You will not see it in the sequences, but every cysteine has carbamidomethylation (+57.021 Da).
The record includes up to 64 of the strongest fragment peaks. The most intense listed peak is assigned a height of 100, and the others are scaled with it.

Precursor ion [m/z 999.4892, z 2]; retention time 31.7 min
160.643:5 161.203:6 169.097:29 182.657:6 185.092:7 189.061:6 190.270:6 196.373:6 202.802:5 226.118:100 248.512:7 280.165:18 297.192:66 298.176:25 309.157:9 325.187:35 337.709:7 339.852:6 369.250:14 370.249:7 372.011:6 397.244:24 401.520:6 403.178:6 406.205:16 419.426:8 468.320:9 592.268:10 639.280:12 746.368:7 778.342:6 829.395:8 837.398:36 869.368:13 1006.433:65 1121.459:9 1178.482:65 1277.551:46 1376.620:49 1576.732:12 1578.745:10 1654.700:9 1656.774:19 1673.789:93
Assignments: [(406.205, "y4"), (592.268, "y6"), (869.368, "y8"), (1006.433, "y9"), (1121.459, "y10"), (1178.482, "y11"), (1277.551, "y12"), (639.280, "y12²⁺"), (1376.620, "y13"), (1576.732, "y15"), (1673.789, "y16"), (837.398, "y16²⁺"), (169.097, "b2"), (226.118, "b3"), (325.187, "b4"), (1656.774, "y16-NH3"), (297.192, "a4"), (185.092, "PS internal"), (280.165, "PSI-H2O internal"), (298.176, "PSI internal"), (369.250, "IVVG internal"), (397.244, "VPSI internal")]
Potential peptides:
1. (+26.02)-AAGVPSIVVGDHNYGEGSSR 85%
Monoisotopic mass: 1996.9603 Da
Share of listed intensity explained: 83%
Backbone bonds with an ion: 12 of 19
Protein match: Aconitate hydratase A (Fjoh_1952, A5FII8)
Species: Flavobacterium johnsoniae
Measured neutral mass: 1996.964 Da
Order taken from the database: A1-A2, S6-I7, N13-Y14, G15-E16, G17-R20

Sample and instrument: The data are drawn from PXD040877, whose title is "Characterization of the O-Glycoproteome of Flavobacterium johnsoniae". Organism: Flavobacterium johnsoniae UW101. Experimental condition: strain: UW101; extract: SDS-PAGE gel bands, trypsin digest. The protease here was trypsin. These spectra were measured on Orbitrap Fusion Lumos.